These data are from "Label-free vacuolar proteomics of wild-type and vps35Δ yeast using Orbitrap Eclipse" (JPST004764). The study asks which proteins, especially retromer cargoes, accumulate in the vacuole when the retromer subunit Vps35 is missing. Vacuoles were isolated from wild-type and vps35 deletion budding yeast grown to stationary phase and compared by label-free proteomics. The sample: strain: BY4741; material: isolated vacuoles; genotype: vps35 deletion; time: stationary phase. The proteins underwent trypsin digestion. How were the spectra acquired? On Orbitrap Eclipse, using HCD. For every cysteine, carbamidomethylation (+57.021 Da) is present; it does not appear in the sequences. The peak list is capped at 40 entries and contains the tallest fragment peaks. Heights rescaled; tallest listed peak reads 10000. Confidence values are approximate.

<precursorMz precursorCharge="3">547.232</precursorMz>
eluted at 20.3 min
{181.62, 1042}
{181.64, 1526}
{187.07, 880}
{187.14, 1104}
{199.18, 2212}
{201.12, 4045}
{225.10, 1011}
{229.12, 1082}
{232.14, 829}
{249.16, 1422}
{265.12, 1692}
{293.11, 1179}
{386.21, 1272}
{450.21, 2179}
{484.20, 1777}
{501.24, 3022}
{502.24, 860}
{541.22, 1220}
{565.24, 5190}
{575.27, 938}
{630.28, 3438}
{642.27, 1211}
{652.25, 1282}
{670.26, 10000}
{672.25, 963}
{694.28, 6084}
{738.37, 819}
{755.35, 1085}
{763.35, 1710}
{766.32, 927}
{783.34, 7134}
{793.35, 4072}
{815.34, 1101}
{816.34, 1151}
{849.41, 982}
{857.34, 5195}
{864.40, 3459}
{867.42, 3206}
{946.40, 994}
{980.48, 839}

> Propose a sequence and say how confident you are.
HSMQGEIYEDAM[Oxidation]GR, confident, 99%

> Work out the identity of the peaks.
187.07 is int. GE | 225.10 is b2 | 232.14 is y2 | 265.12 is int. YE-28 | 293.11 is int. YE | 386.21 is y4-64 | 450.21 is y4 | 484.20 is b4 | 501.24 is y5-64 | 541.22 is b5 | 565.24 is y5 | 630.28 is y6-64 | 652.25 is b6-18 | 670.26 is b6 | 694.28 is y6 | 755.35 is a7 | 766.32 is b7-17 | 783.34 is b7 | 793.35 is y7-64 | 857.34 is y7 | 946.40 is b8

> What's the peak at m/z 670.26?
That's b6 at m/z 670.26, in other words the first 6 residues (HSMQGE), charge 1+.

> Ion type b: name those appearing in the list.
b2, b4, b5, b6, b7 and b8.

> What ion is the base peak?
The ion b6 gives the peak at m/z 670.26; it corresponds to the first 6 residues (HSMQGE), charge 1+.